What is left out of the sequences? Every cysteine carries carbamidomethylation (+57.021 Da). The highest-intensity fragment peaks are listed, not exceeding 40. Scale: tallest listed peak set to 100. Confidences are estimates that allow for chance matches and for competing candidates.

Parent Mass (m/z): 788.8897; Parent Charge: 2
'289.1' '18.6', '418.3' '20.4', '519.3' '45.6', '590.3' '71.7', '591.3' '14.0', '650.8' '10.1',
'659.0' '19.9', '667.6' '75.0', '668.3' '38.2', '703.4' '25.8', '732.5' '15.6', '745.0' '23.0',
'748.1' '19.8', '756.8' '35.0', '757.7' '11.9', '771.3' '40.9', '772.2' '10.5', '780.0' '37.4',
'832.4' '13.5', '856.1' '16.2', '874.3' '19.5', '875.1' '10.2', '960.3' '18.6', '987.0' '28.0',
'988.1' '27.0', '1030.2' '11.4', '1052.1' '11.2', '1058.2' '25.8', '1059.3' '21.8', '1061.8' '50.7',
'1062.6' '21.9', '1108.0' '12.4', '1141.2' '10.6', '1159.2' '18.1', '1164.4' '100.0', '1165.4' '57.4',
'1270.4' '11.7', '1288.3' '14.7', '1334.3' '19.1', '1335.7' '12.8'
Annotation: y2 (289.1), y3 (418.3), y4 (519.3), y5 (590.3), y6 (703.4), y7 (832.4), y8 (960.3), y10 (1164.4), y12^2 (667.6), y13^2 (732.5), b7 (745.0), b8 (874.3), b12 (1288.3), b12-18 (1270.4), precursor-18^2 (780.0), y5+i (591.3), b8+i (875.1), y10+i (1165.4)
Proposed peptides: {"IEGIGM(ox)QEIATENR": "secure"}
Modifications: oxidation on M6; Monoisotopic mass: 1575.7563 Da; Explained intensity: 56%; Backbone bonds with an ion: 10 of 13; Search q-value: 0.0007; From protein: Glutamate synthase (NADH) large subunit (C8U37_10539, A0A2T5IMV9); Order not fixed by the main ion series: G3-I4, G5-M6, N13-R14

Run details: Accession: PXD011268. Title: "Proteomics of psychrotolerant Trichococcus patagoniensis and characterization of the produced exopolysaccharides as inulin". The sample derives from Trichococcus patagoniensis. Proteolysis was carried out with trypsin. Mass spectrometer: LTQ Orbitrap. Fragmentation method: CID. The fragment scans are low resolution (about ±0.5 m/z).